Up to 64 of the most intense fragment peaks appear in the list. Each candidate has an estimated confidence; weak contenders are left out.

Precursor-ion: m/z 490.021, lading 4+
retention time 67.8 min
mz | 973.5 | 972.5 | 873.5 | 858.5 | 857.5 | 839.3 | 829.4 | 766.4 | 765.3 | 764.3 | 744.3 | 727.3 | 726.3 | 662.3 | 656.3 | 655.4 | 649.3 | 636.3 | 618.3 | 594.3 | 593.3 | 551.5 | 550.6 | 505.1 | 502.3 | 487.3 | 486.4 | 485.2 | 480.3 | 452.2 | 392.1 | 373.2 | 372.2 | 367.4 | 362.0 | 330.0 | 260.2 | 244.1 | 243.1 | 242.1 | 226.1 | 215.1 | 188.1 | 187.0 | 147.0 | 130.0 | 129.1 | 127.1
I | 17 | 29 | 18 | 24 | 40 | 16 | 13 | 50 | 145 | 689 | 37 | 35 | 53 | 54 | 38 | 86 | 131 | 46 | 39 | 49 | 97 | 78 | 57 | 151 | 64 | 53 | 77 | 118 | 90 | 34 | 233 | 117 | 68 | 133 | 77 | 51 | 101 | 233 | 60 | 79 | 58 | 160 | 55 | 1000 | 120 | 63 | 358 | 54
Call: LPFNGITNQDLIEEIIK (prob. 98%)
Mods: none
Elemental formula: C89H145N21O28
Calculated monoisotopic mass: 1956.0568 Da
Measured neutral mass: 1956.055 Da
Peak annotations:
m/z 187.0: y3 2+
m/z 129.1: y1-H2O
m/z 649.3: y11-H2O 2+
m/z 147.0: y1
m/z 485.2: y4-NH3
m/z 373.2: y3
m/z 260.2: y2
m/z 242.1: y2-H2O
m/z 502.3: y4
m/z 330.0: a3
m/z 744.3: y6
m/z 972.5: y8
m/z 973.5: y8 isotope

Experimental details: In terms of species, the sample is from Xenopus laevis. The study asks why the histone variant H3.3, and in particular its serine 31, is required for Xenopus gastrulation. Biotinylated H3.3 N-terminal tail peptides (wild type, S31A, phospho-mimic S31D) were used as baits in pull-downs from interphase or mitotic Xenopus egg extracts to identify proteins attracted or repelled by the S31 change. Conditions of this sample: material: egg extract; extract: biotinylated H3.3 N-terminal tail peptide pull-down, streptavidin beads. Digestion: trypsin. Mass spectrometer Orbitrap Fusion, fragmentation HCD. Fragment m/z values are accurate only to about 0.5.